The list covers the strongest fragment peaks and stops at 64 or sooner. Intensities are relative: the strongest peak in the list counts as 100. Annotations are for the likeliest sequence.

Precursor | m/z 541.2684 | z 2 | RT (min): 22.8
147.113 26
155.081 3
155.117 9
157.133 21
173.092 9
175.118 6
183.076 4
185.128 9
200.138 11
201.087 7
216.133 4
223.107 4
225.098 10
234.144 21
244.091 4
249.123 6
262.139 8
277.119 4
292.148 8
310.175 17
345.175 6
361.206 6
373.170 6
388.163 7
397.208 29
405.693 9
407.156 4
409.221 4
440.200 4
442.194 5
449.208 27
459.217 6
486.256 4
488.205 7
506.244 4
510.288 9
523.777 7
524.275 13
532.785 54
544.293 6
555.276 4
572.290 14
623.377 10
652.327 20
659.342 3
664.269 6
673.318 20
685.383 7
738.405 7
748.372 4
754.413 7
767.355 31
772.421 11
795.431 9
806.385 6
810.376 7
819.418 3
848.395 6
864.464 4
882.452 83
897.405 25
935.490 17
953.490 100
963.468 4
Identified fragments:
* 147.113 = y1
* 234.144 = y2
* 673.318 = y5
* 810.376 = y6
* 405.693 = y6++
* 897.405 = y7
* 449.208 = y7++
* 185.128 = b2
* 409.221 = b4
* 848.395 = b7
* 216.133 = y2-H2O
* 345.175 = y3-H2O
* 440.200 = y7-H2O++
* 157.133 = a2
* 388.163 = int SHY
Candidates:
  ALSHYFESK: 0.99
Formula: C50H72N12O15; Bond coverage: 5 of 8; Order not fixed by the main ion series: A1-L2, Y5-E7
Apparently also in the isolation window: KASGDILSYK [z=2] - b2 200.138, y2 310.175, y3 397.208, b5 459.217, y4 510.288, y5 623.377, b7 685.383, y6 738.405, b8 772.421, y8 882.452, y9 953.490

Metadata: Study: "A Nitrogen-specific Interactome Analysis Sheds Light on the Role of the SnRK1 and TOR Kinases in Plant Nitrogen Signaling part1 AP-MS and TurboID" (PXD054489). Sampled organism(s): Arabidopsis thaliana. Conditions of this sample: strain: PSB-D cell culture; material: cell suspension culture cells. Digest: trypsin. MS/MS acquired on Q Exactive.